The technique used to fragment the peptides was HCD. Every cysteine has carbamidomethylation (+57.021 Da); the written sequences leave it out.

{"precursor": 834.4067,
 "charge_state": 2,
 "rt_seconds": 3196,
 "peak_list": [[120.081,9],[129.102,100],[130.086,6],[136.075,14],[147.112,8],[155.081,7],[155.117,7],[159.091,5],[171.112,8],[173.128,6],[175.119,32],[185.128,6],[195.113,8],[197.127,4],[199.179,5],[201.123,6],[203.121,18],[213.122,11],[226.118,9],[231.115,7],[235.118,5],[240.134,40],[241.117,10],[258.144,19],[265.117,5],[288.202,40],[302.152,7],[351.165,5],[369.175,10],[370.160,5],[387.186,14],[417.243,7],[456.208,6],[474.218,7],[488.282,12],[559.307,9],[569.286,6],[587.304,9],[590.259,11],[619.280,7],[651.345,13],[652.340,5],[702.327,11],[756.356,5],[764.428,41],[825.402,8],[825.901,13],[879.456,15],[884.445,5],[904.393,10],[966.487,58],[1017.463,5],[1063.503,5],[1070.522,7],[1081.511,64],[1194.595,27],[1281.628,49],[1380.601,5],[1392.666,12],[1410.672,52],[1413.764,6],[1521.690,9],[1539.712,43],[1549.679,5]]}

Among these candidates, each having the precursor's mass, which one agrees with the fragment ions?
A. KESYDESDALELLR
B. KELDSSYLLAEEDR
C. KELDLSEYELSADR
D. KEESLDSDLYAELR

KEESLDSDLYAELR, labeled D. Matched b and y ions: 6 for A, 5 for B, 4 for C and 21 for D.

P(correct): 99%
Peak identities:
ion	m/z
y9	1081.511
y8	966.487
y12	1410.672
y11	1281.628
y13	1539.712
y6	764.428
b2-H2O	240.134
y2	288.202
y1	175.119
y10	1194.595
b2	258.144
y7	879.456
immonium Y	136.075
b3	387.186
y5	651.345
precursor-NH3^2	825.901
y12-H2O	1392.666
y4	488.282
b6	702.327
b8	904.393
b3-H2O	369.175
b2-NH3	241.117
y13-H2O	1521.690
b5	587.304
a5	559.307
precursor-H2O^2	825.402
y3	417.243
b4	474.218
b5-H2O	569.286
internal SL-CO	173.128
internal SL	201.123
b4-H2O	456.208
y9-H2O	1063.503
b12	1380.601
b3-NH3	370.160
b9	1017.463